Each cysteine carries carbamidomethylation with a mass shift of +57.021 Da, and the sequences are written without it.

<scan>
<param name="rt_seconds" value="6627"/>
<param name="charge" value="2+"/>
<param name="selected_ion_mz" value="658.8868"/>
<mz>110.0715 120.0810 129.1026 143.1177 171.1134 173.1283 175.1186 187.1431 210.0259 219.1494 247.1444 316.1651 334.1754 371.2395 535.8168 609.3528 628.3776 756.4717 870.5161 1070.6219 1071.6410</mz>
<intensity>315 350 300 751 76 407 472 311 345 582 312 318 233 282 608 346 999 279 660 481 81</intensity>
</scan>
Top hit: VFSINKGSIPVR (high)
Modified residues: none; Theoretical neutral mass: 1315.7612 Da; Precursor mass error: -1.6 ppm; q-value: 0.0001; Organism: Pseudomonas putida; Measured neutral mass: 1315.759 Da
Explained peaks: {"175.12": "y1", "371.24": "y3", "628.38": "y6", "756.47": "y7", "870.52": "y8", "1070.62": "y10", "535.82": "y10(2+)", "609.35": "y11(2+)", "247.14": "b2", "334.18": "b3", "316.17": "b3-18", "219.15": "a2", "120.08": "imm(F)"}

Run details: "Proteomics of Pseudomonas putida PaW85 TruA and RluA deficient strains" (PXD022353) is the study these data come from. Sample source (organism): Pseudomonas putida KT2440. Conditions of this sample: strain: PaW85 (KT2440 isogenic); material: whole cells; genotype: truA deletion; medium: M9 glucose + casamino acids; time: mid-log phase. The peptides come from proteins digested with trypsin. MS/MS acquired on LTQ Orbitrap XL.